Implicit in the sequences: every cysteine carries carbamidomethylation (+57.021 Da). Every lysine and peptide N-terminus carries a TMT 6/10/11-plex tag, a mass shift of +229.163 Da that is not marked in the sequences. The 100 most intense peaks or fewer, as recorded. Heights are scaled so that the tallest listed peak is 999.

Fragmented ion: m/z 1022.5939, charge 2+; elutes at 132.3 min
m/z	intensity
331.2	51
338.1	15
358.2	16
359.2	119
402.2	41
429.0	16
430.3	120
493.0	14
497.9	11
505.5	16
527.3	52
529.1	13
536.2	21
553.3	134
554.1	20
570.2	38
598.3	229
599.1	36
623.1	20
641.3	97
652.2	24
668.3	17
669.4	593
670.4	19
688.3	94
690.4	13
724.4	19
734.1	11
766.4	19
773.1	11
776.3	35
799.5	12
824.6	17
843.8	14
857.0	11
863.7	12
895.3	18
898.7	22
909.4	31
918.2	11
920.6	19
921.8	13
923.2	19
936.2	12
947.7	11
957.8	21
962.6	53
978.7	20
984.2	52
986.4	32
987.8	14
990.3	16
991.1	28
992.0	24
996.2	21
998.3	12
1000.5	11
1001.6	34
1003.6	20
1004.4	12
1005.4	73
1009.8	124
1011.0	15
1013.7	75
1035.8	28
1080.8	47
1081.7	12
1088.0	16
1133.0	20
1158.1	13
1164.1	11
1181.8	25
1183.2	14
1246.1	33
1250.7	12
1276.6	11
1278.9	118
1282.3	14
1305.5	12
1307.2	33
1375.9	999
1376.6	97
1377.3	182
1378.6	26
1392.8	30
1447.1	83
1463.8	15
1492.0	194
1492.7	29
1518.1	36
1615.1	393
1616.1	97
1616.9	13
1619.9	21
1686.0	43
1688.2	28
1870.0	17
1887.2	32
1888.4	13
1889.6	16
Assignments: y(5)+ (553.3), y(9)+ (1009.8), y(10)+ (1080.8), y(11)+ (1181.8), y(12)+ (1278.9), y(13)+ (1375.9), y(13)++ (688.3), y(14)+ (1447.1), y(16)+ (1615.1), b(2)+ (430.3), b(3)+ (527.3), b(4)+ (598.3), b(5)+ (669.4), b(9)+ (1035.8), b(12)+ (1392.8), b(13)+ (1492.0), y(5)-NH3+ (536.2), a(1)+ (331.2), a(2)+ (402.2), a(5)+ (641.3), b(1)+ or y(3)+ (359.2), parent-H2O++ (1013.7), b(5)+ isotope (670.4), y(10)+ isotope (1081.7), y(16)+ isotope (1616.1)
Best candidate: EAPAAPPTAPLFVPPLAR (confidence 99%)
Chemical formula: C94[13C]4H155N22[15N]O24
Calculated mass: 2043.1720 Da
Precursor mass error: +0.6 ppm
Intensity explained: 68%
Protein match: Uncharacterized protein (PAPYR_5323, A0ABQ8ULI4)
Protein's organism: Paratrimastix pyriformis
Precursor neutral mass: 2043.173 Da

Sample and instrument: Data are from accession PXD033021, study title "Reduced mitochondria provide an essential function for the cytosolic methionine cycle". The sample was obtained from Paratrimastix pyriformis. Proteins were cut into peptides with trypsin. Instrument = Orbitrap Fusion; fragmentation = CID. MS2 resolution: low (0.5 m/z tolerance).